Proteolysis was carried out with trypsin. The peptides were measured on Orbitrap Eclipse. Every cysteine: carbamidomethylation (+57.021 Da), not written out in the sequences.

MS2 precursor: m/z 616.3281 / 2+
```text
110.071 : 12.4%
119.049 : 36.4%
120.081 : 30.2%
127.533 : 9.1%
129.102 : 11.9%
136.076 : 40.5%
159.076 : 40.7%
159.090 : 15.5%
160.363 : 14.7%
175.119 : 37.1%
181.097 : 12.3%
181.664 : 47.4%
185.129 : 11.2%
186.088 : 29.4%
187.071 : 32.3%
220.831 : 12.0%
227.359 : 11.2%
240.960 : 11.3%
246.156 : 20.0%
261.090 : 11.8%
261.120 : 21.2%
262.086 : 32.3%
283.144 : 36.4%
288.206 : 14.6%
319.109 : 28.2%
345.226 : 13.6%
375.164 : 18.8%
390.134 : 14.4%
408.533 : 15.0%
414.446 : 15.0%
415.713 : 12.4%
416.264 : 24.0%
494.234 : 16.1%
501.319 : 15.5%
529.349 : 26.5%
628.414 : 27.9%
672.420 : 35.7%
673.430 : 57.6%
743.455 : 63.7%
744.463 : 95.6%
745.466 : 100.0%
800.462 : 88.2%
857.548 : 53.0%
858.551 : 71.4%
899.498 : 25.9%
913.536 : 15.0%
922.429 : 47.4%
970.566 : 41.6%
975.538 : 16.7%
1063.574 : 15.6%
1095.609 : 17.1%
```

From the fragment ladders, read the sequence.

Precursor: m/z 616.3281; charge: 2+; neutral mass: 1230.642 Da.

From a start of water plus a proton (19.018), the y ions read from the C-terminal end:
y1 175.119: +156.101 = R
y2 246.156: +71.037 = A
y3 345.226: +99.070 = V
y4 416.264: +71.038 = A
y5 529.349: +113.085 = L/I
y6 628.414: +99.065 = V
y7 743.455: +115.041 = D
y8 800.462: +57.007 = G
y9 913.536: +113.074 = L/I
y10 970.566: +57.030 = G
Mass difference, last y ion to MH+: 261.08 = possibly C(+57.02) + T, or M(+15.99) + N

b-ion ladder, read starting at the N-terminus, from a single proton (1.007):
b2 262.086: +261.079 = possibly C(+57.02) + T, or M(+15.99) + N
b3 319.109: +57.023 = G

What the steps support is [261.079 Da]GLGDVLAVAR; they leave the rest open. Leu and Ile weigh the same, so both are written L.

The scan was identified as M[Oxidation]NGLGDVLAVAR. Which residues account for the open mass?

261.079 Da is M[Oxidation]N, whose residues add up to 261.078.
Whole peptide: calculated 1230.639 Da, measured 1230.642.

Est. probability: 99%
Fragment ions:
175.119: y1+
246.156: y2+
262.086: b2+
319.109: b3+
345.226: y3+
416.264: y4+
529.349: y5+
628.414: y6+
743.455: y7+
800.462: y8+
913.536: y9+
970.566: y10+